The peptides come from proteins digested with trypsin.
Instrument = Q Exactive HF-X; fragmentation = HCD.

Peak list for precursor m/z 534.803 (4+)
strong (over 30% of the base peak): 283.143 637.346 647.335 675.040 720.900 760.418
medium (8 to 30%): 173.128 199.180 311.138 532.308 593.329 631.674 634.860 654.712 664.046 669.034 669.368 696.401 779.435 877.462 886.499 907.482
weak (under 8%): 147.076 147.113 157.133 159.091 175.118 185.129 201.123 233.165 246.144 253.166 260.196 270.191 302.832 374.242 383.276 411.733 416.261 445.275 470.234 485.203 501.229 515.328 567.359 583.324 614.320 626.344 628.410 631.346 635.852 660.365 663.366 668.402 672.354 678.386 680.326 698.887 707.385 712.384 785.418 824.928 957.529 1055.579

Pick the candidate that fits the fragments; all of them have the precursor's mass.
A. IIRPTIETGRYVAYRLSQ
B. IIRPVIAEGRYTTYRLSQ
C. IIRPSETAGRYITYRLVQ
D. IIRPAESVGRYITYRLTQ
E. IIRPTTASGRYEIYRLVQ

C fits best. Matched b and y ions per candidate: 6 for A, 6 for B, 17 for C, 8 for D and 10 for E.

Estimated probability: 0.99
Fragment ions: 147.08 y1+, 246.14 y2+, 515.33 y4+, 678.39 y5+, 779.44 y6+, 1055.58 y8+, 634.86 y10++, 720.90 y12++, 785.42 y13++, 877.46 y15++, 637.35 y16+++, 675.04 y17+++, 383.28 b3+, 567.36 b5+, 696.40 b6+, 593.33 b15+++, 664.05 b17+++, 626.34 y10-NH3++, 712.38 y12-NH3++, 532.31 b10-H2O++, 614.32 b11-NH3++, 199.18 a2+, 668.40 a6+, 270.19 internal IR, 470.23 internal RPSE
Probably mixed in: YFIDSANLK, 2+, precursor 535.78. Ions: 147.11 y1+, 260.20 y2+, 311.14 b2+, 445.28 y4+, 647.34 y6+, 760.42 y7+, 907.48 y8+